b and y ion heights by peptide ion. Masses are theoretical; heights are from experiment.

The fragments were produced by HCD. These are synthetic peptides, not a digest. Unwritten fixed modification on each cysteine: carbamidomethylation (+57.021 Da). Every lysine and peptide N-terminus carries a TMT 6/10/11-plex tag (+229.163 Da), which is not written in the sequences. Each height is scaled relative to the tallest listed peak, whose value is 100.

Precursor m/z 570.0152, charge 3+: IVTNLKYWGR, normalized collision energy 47
m/z 175.119 (I=80) y1
m/z 232.140 (I=22) y2
m/z 343.254 (I=100) b1
m/z 418.220 (I=22) y3
m/z 442.323 (I=61) b2
m/z 543.370 (I=28) b3
m/z 564.381 (I=37) b6 2+
m/z 581.283 (I=30) y4
m/z 633.861 (I=8) y8 2+
m/z 645.913 (I=10) b7 2+
m/z 657.413 (I=50) b4
m/z 683.396 (I=13) y9 2+
m/z 767.463 (I=6) b9 2+
m/z 770.497 (I=21) b5
m/z 938.541 (I=4) y5
m/z 1165.668 (I=5) y7
m/z 1266.716 (I=7) y8
m/z 1365.784 (I=5) y9

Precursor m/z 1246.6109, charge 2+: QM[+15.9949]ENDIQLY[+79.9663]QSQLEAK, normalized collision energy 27
m/z 358.229 (I=27) b1
m/z 376.276 (I=75) y1
m/z 447.313 (I=89) y2
m/z 505.264 (I=15) b2
m/z 576.355 (I=49) y3
m/z 634.307 (I=19) b3
m/z 689.440 (I=31) y4
m/z 748.350 (I=18) b4
m/z 817.498 (I=17) y5
m/z 863.377 (I=100) b5
m/z 904.530 (I=32) y6
m/z 976.461 (I=52) b6
m/z 1032.589 (I=23) y7
m/z 1104.519 (I=36) b7
m/z 1217.603 (I=29) b8
m/z 1275.618 (I=31) y8
m/z 1388.702 (I=28) y9
m/z 1460.633 (I=13) b9
m/z 1516.761 (I=8) y10
m/z 1588.692 (I=5) b10
m/z 1629.845 (I=50) y11
m/z 1858.915 (I=8) y13
m/z 1916.866 (I=7) b13

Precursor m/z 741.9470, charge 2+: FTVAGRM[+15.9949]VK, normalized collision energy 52
m/z 376.276 (I=47) y1
m/z 377.239 (I=87) b1
m/z 431.261 (I=7) b6 2+
m/z 475.344 (I=24) y2
m/z 478.286 (I=100) b2
m/z 577.355 (I=51) b3
m/z 648.392 (I=34) b4
m/z 705.413 (I=22) b5
m/z 835.502 (I=3) y5
m/z 861.514 (I=7) b6

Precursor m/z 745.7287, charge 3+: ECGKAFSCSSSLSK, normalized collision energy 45
m/z 332.216 (I=4) y4 2+
m/z 359.213 (I=81) b1
m/z 376.276 (I=85) y1
m/z 463.308 (I=100) y2
m/z 467.265 (I=34) b4 2+
m/z 502.784 (I=32) b5 2+
m/z 519.243 (I=38) b2
m/z 576.265 (I=14) b3
m/z 576.318 (I=15) b6 2+
m/z 619.834 (I=16) b7 2+
m/z 663.424 (I=35) y4
m/z 699.849 (I=18) b8 2+
m/z 743.365 (I=24) b9 2+
m/z 750.456 (I=30) y5
m/z 786.881 (I=16) b10 2+
m/z 830.397 (I=13) b11 2+
m/z 837.488 (I=31) y6
m/z 933.523 (I=20) b4
m/z 997.519 (I=27) y7
m/z 1004.560 (I=14) b5
m/z 1084.551 (I=30) y8
m/z 1151.628 (I=7) b6
m/z 1231.619 (I=14) y9
m/z 1238.660 (I=5) b7
m/z 1302.656 (I=13) y10
m/z 1398.691 (I=4) b8

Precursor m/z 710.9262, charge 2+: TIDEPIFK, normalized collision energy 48
m/z 331.218 (I=70) b1
m/z 376.276 (I=40) y1
m/z 444.302 (I=18) b2
m/z 523.344 (I=42) y2
m/z 559.329 (I=100) b3
m/z 636.428 (I=6) y3
m/z 688.371 (I=23) b4
m/z 733.481 (I=21) y4
m/z 785.424 (I=9) b5
m/z 862.524 (I=4) y5
m/z 898.508 (I=3) b6
m/z 977.551 (I=1) y6

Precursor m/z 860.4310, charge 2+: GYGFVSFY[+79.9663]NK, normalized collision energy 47
m/z 287.192 (I=100) b1
m/z 376.276 (I=41) y1
m/z 450.255 (I=53) b2
m/z 490.319 (I=24) y2
m/z 507.276 (I=100) b3
m/z 654.345 (I=75) b4
m/z 733.348 (I=5) y3
m/z 753.413 (I=24) b5
m/z 840.445 (I=17) b6
m/z 880.417 (I=3) y4
m/z 967.449 (I=4) y5
m/z 987.514 (I=4) b7

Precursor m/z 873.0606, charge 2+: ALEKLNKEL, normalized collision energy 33
m/z 301.207 (I=23) b1
m/z 414.291 (I=15) b2
m/z 543.334 (I=23) b3
m/z 601.897 (I=27) y6 2+
m/z 618.402 (I=14) y3
m/z 666.419 (I=5) y7 2+
m/z 722.961 (I=18) y8 2+
m/z 732.445 (I=16) y4
m/z 742.992 (I=44) b7 2+
m/z 807.513 (I=100) b8 2+
m/z 845.529 (I=15) y5
m/z 900.592 (I=18) b4
m/z 1013.676 (I=15) b5
m/z 1127.719 (I=10) b6
m/z 1202.787 (I=12) y6
m/z 1331.830 (I=8) y7
m/z 1444.914 (I=12) y8

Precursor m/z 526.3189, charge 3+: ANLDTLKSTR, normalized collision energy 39
m/z 175.119 (I=89) y1
m/z 276.167 (I=8) y2
m/z 301.207 (I=30) b1
m/z 360.732 (I=3) y4 2+
m/z 363.199 (I=12) y3
m/z 415.250 (I=66) b2
m/z 417.274 (I=7) y5 2+
m/z 467.798 (I=70) y6 2+
m/z 525.311 (I=7) y7 2+
m/z 528.334 (I=23) b3
m/z 581.853 (I=2) y8 2+
m/z 607.879 (I=13) b7 2+
m/z 638.875 (I=9) y9 2+
m/z 643.361 (I=100) b4
m/z 651.395 (I=6) b8 2+
m/z 720.457 (I=5) y4
m/z 744.409 (I=28) b5
m/z 833.541 (I=3) y5
m/z 857.493 (I=14) b6
m/z 934.588 (I=7) y6
m/z 1049.615 (I=10) y7
m/z 1162.699 (I=4) y8
m/z 1276.742 (I=3) y9

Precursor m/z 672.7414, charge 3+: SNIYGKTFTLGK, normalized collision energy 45
m/z 317.202 (I=47) b1
m/z 376.276 (I=33) y1
m/z 431.245 (I=100) b2
m/z 433.297 (I=58) y2
m/z 544.329 (I=52) b3
m/z 546.381 (I=26) y3
m/z 561.340 (I=9) b6 2+
m/z 611.863 (I=5) b7 2+
m/z 647.429 (I=30) y4
m/z 655.416 (I=3) y8 2+
m/z 685.398 (I=6) b8 2+
m/z 707.393 (I=27) b4
m/z 735.922 (I=3) b9 2+
m/z 736.948 (I=4) y9 2+
m/z 764.414 (I=21) b5
m/z 794.497 (I=19) y5
m/z 850.511 (I=2) y11 2+
m/z 895.545 (I=17) y6
m/z 1121.672 (I=2) b6

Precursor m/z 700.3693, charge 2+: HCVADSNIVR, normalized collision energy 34
m/z 367.229 (I=39) b1
m/z 406.700 (I=7) b5 2+
m/z 450.216 (I=5) b6 2+
m/z 507.237 (I=21) b7 2+
m/z 527.260 (I=18) b2
m/z 563.779 (I=9) b8 2+
m/z 588.346 (I=100) y5
m/z 626.328 (I=18) b3
m/z 697.365 (I=8) b4
m/z 703.373 (I=7) y6
m/z 774.410 (I=10) y7
m/z 812.392 (I=53) b5
m/z 873.479 (I=20) y8
m/z 1013.467 (I=16) b7
m/z 1033.510 (I=51) y9
m/z 1126.551 (I=11) b8
m/z 1225.620 (I=17) b9

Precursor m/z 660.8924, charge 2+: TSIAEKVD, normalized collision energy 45
m/z 331.218 (I=55) b1
m/z 418.250 (I=100) b2
m/z 531.334 (I=72) b3
m/z 544.839 (I=19) b6 2+
m/z 590.371 (I=30) y3
m/z 594.374 (I=3) b7 2+
m/z 602.371 (I=54) b4
m/z 719.414 (I=15) y4
m/z 731.414 (I=43) b5
m/z 790.451 (I=21) y5
m/z 903.535 (I=8) y6
m/z 990.567 (I=8) y7